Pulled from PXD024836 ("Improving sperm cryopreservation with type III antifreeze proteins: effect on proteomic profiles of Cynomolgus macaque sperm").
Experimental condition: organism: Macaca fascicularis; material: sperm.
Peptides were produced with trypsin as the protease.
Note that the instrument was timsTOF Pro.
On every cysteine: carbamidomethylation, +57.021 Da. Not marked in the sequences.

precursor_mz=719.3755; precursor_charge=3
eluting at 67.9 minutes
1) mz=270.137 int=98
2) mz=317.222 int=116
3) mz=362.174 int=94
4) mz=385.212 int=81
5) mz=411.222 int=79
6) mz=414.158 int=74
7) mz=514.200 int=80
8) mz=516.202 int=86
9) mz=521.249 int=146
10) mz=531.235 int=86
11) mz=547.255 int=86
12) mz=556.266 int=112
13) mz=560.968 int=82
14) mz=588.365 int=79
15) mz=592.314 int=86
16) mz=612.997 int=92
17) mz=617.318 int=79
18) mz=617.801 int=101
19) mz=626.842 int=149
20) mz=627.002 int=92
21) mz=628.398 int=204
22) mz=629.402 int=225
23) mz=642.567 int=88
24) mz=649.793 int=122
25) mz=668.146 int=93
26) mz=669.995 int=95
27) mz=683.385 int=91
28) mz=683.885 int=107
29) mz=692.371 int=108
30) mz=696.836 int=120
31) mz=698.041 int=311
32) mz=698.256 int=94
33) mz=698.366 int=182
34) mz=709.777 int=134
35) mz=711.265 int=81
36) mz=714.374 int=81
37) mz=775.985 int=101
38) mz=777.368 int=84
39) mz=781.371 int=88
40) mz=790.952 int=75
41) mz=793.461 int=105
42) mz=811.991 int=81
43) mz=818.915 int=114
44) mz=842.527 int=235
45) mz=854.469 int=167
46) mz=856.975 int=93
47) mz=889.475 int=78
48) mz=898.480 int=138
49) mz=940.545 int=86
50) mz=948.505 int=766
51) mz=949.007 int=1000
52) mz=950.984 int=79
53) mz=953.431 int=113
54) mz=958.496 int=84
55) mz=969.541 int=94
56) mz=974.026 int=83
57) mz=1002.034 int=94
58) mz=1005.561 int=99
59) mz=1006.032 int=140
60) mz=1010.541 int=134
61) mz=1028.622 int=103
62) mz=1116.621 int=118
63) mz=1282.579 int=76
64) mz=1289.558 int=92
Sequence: M(ox)ITSQDVLHSWTIPTLGLK 99%
Chemical formula: C97H158N24O29S | Theoretical neutral mass: 2155.1347 Da | Precursor error: -13.9 ppm | Share of listed intensity explained: 39% | Bond coverage: 10 of 18 | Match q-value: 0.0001 | Cleavage: one end was not made by the enzyme | Order not fixed by the main ion series: M1-I2, Q5-V7, T12-I13, P14-L16, G17-K19
Peak labels: {"y3+": 317.222, "y6+": 628.398, "y8+": 842.527, "y9+": 1028.622, "y11++": 626.842, "y12++": 683.385, "y15++": 854.469, "y17++": 948.505, "b3+": 362.174, "b9++": 521.249, "y16-NH3++": 889.475, "b10-NH3++": 556.266, "y12++ isotope": 683.885, "y17++ isotope": 949.007}